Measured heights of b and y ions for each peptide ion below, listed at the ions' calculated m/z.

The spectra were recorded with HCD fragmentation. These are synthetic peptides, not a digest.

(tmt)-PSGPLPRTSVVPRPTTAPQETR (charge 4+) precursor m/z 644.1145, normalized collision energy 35
175.119 280 y1
276.167 999 y2
315.664 40 y5++
467.787 120 b7++
471.276 400 b3
525.317 320 b13+++
561.827 40 b9++
568.329 40 b4
611.361 240 b10++
627.333 80 y11++
630.321 240 y5
648.712 200 b17+++
660.896 400 b11++
676.868 40 y12++
681.413 320 b5
701.358 80 y6
709.422 80 b12++
720.734 40 y20+++
723.750 200 b19+++
726.402 80 y13++
749.745 40 y21+++
766.764 799 b20+++
769.918 120 y14++
800.446 240 b21+++
802.405 160 y7
820.442 240 y15++
903.453 40 y8
1000.506 480 y9

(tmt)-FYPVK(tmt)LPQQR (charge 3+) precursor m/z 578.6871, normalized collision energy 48
175.119 549 y1
303.178 110 y2
377.239 999 b1
431.236 30 y3
499.819 30 y6++
528.289 539 y4
540.302 769 b2
547.344 529 b5++
549.353 20 y7++
597.880 200 y8++
603.886 80 b6++
637.355 70 b3
641.373 180 y5
679.411 60 y9++
716.442 20 b8++
736.423 100 b4
998.631 20 y6
1194.752 70 y8

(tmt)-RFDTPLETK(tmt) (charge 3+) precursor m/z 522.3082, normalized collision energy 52
193.639 320 b1++
267.173 40 b2++
324.687 999 b3++
375.211 40 b4++
376.276 320 y1
386.271 150 b1
423.737 50 b5++
477.323 290 y2
480.279 20 b6++
533.340 60 b2
606.366 180 y3
648.367 220 b3
719.450 40 y4
749.414 10 b4
816.503 20 y5

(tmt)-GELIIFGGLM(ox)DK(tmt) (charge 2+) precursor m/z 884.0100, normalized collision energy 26
287.192 40 b1
376.276 999 y1
416.234 220 b2
491.303 40 y2
529.318 290 b3
638.338 80 y3
642.402 649 b4
755.486 649 b5
808.444 140 y5
865.465 440 y6
902.555 460 b6
959.576 180 b7
1012.534 519 y7
1125.618 430 y8
1129.682 90 b9
1238.702 150 y9
1276.717 40 b10
1351.786 150 y10
1391.744 500 b11

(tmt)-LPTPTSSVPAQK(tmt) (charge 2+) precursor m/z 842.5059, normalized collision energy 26
343.254 999 b1
376.276 90 y1
440.307 20 b2
504.334 40 y2
541.355 180 b3
572.332 90 y9++
622.856 20 y10++
671.382 250 y11++
672.424 519 y4
739.455 30 b5
771.493 30 y5
826.487 10 b6
858.525 50 y6
913.519 40 b7
945.557 40 y7
1012.588 190 b8
1046.604 20 y8
1143.657 190 y9
1180.677 20 b10
1244.705 30 y10
1308.736 40 b11
1341.758 809 y11

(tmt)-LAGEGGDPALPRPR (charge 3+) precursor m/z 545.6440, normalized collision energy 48
175.119 999 y1
263.166 250 y4++
272.172 879 y2
319.708 110 y5++
343.254 989 b1
403.753 679 y7++
414.291 450 b2
471.313 509 b3
525.326 519 y4
600.355 300 b4
638.410 100 y5
657.377 220 b5
709.447 100 y6
714.398 180 b6
829.425 699 b7

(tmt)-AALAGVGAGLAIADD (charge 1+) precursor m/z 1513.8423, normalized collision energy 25
485.328 180 b3
556.366 320 b4
613.387 190 b5
712.456 719 b6
769.477 190 b7
840.514 519 b8
897.536 300 b9
1010.620 470 b10
1081.657 619 b11
1194.741 999 b12
1265.778 340 b13
1380.805 490 b14

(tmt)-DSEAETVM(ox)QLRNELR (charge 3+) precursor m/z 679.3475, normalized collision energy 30
175.119 333 y1
288.203 999 y2
345.197 83 b1
561.272 83 b3
638.346 83 y10++
761.352 166 b5
874.920 250 b13++

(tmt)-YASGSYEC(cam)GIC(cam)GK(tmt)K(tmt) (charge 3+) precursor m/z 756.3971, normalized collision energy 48
376.276 500 y1
393.234 999 b1
464.271 430 b2
551.303 330 b3
560.849 60 y6++
608.324 390 b4
695.356 579 b5
790.555 90 y3
858.419 170 b6
950.586 80 y4
987.462 110 b7
1204.514 50 b9

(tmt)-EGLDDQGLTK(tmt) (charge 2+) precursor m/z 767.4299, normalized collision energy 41
359.213 460 b1
376.276 529 y1
388.247 50 y5++
416.234 310 b2
477.323 500 y2
529.318 220 b3
590.407 140 y3
644.345 659 b4
647.429 360 y4
759.372 999 b5
775.488 390 y5
887.431 220 b6
890.514 290 y6
944.452 330 b7
1005.541 130 y7
1057.536 200 b8
1118.625 50 y8
1158.584 80 b9
1175.647 210 y9